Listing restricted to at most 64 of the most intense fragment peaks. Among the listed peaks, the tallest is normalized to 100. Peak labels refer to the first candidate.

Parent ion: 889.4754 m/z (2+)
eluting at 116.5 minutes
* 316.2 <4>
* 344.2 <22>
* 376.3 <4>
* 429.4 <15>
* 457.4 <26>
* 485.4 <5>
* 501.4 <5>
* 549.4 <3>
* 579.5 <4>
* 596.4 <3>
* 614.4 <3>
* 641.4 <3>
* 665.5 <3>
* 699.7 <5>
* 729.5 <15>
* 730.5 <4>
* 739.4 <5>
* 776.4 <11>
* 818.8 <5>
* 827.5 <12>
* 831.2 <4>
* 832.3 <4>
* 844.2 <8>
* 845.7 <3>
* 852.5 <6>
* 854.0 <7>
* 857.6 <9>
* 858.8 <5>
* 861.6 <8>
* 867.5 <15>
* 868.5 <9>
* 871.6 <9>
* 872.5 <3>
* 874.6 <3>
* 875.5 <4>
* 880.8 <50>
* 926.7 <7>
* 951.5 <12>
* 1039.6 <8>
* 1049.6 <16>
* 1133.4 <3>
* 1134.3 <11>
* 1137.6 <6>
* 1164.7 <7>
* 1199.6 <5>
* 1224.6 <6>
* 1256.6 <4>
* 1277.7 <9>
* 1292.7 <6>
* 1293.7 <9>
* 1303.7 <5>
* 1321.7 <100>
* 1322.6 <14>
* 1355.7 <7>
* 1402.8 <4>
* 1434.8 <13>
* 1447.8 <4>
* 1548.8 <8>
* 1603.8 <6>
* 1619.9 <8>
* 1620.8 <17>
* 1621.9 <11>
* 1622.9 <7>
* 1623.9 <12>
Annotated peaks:
mz,ion
316.2,a1
344.2,b1
429.4,a2
457.4,b2
579.5,y5
641.4,b4
739.4,y6
827.5,b6
852.5,y7
880.8,prec-H2O++
951.5,y8
1039.6,b8
1137.6,y10
1199.6,b9
1224.6,y11
1256.6,b10
1303.7,y12-H2O
1321.7,y12
1322.6,y12 iso1
1355.7,b11
1434.8,y13
1603.8,b13
Call: (tmt)-NLPSGEVLC(cam)GVFTR (near certain, 99%)
Monoisotopic mass: 1776.9395 Da
Precursor error: -1.9 ppm
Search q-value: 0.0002
Protein: Probable ATP-dependent RNA helicase DDX60 (DDX60, Q8IY21)
Precursor neutral mass: 1776.936 Da
Order not shown by the fragments: G5-E6, F12-T13

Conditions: Derived from Homo sapiens. The protease here was trypsin. Instrument: Orbitrap Fusion Lumos; fragmentation: CID. The fragment scans are low resolution (about ±0.5 m/z).